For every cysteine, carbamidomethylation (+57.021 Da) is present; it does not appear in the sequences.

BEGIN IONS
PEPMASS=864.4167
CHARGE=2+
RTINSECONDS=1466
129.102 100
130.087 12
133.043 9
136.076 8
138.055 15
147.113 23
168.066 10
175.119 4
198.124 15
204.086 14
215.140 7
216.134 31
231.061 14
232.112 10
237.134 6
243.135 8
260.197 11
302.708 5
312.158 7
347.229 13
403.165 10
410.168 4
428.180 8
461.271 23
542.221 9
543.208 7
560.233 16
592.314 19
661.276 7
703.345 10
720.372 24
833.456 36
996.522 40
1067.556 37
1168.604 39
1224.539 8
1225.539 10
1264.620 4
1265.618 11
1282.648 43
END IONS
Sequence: DDSKNTAYLQMNSLK
Probability correct: 99%
Modified residues: none | Molecular formula: C72H118N20O27S | Mass error: -0.4 ppm | Explained intensity: 81% | Cleavages seen: 12 of 14 | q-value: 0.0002 | Taxon: Homo sapiens | Observed mass: 1726.819 Da | Residues the ladder does not order: S3-K4
Fragment ions: 129.102 is y1-H2O+; 1282.648 is y11+; 996.522 is y8+; 1168.604 is y10+; 1067.556 is y9+; 833.456 is y7+; 216.134 is int. SK; 720.372 is y6+; 147.113 is y1+; 461.271 is y4+; 592.314 is y5+; 560.233 is b5+; 198.124 is int. SK-H2O; 231.061 is b2+; 347.229 is y3+; 130.087 is y1-NH3+; 1265.618 is y11-NH3+; 260.197 is y2+; 703.345 is y6-NH3+; 542.221 is b5-H2O+; 136.076 is Y immonium; 428.180 is b4-H2O+; 543.208 is b5-NH3+; 661.276 is b6+

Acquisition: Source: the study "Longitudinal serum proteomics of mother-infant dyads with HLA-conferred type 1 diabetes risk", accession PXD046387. The origin of the sample is Homo sapiens. Serum diluted in 8 M urea, reduced (DTT), alkylated (IAA), trypsin digested, SepPak desalted; 500 ng on EASY-nLC 1200 with 40 cm C18 column, Q Exactive HF, data-dependent top-15 HCD. Recorded for this sample: material: serum; clinical group: HLA-conferred type 1 diabetes risk. The sample was digested using trypsin. The peptide ions were fragmented by HCD; the mass spectrometer was Q Exactive HF.